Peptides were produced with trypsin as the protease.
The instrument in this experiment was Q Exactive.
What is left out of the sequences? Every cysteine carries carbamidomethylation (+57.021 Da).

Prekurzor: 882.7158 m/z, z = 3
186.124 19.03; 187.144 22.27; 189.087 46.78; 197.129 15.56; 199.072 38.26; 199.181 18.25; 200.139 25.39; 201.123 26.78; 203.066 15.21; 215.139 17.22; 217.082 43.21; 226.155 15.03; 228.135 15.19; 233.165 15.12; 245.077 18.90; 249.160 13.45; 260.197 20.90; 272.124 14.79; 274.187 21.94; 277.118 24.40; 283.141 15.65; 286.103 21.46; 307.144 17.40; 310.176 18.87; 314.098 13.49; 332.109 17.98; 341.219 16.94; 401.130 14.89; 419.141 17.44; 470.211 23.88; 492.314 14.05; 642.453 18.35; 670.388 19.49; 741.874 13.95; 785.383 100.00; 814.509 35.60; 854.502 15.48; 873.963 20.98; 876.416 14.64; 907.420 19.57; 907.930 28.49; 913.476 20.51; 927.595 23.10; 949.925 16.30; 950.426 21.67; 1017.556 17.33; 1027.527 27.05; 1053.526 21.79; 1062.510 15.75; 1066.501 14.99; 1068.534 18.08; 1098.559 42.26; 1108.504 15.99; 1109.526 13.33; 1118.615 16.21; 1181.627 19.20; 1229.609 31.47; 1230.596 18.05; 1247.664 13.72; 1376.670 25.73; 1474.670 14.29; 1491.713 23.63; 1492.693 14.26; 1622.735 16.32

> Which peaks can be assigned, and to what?
  310.176 y2
  785.383 y7
  913.476 y8
  1027.527 y9
  1098.559 y10
  1229.609 y11
  1376.670 y12
  1622.735 y14
  949.925 y16(2+)
  217.082 b2
  419.141 b4
  1474.670 y13-NH3
  199.072 b2-H2O
  286.103 b3-H2O
  401.130 b4-H2O
  189.087 a2
  272.124 internal PSS
  314.098 internal SDE-H2O
  332.109 internal SDE
  950.426 y16(2+) isotope

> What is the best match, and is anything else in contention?
DTSDESLFEMDFMANKPSSGFYK
Estimated probability: 99%

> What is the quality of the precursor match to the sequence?
The error is -1.7 ppm, given a calculated m/z of 882.7173.